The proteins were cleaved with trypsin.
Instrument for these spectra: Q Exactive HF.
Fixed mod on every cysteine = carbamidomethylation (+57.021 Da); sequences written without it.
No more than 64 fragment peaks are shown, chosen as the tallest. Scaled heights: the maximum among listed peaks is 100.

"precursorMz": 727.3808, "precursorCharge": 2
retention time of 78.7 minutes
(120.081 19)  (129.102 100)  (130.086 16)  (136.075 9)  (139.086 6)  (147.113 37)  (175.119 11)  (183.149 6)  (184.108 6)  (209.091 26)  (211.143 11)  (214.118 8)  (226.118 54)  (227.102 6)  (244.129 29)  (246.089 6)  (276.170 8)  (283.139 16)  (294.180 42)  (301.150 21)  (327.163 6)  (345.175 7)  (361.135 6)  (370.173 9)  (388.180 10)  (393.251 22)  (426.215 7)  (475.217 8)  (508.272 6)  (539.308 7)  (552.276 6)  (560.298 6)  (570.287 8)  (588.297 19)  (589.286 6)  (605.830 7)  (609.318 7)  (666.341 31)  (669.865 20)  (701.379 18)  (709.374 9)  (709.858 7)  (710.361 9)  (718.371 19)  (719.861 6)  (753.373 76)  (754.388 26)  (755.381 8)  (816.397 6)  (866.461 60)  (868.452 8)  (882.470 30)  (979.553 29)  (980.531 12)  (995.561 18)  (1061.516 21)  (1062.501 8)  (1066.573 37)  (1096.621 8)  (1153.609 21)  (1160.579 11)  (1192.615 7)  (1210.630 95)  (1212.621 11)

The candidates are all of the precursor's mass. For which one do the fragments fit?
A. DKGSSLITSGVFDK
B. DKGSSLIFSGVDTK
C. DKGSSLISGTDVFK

Candidate C. Matched b and y ion counts: 17 for A, 15 for B and 22 for C.

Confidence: 99%
Fragment matches:
imm(F): 120.081
y1-H2O: 129.102
y1-NH3: 130.086
y1: 147.113
b2-H2O: 226.118
b2-NH3: 227.102
b2: 244.129
y2-H2O: 276.170
b3-H2O: 283.139
y2: 294.180
b3: 301.150
internal GSSL: 345.175
internal SGTD: 361.135
b4-H2O: 370.173
b4: 388.180
y3: 393.251
b5: 475.217
y4: 508.272
b6-H2O: 570.287
b6: 588.297
y12²⁺: 605.830
y5: 609.318
y6: 666.341
y13²⁺: 669.865
b7: 701.379
p-H2O²⁺: 718.371
y7: 753.373
y8: 866.461
y9: 979.553
b11: 1061.516
y10: 1066.573
y11: 1153.609
b12: 1160.579
y12-H2O: 1192.615
y12: 1210.630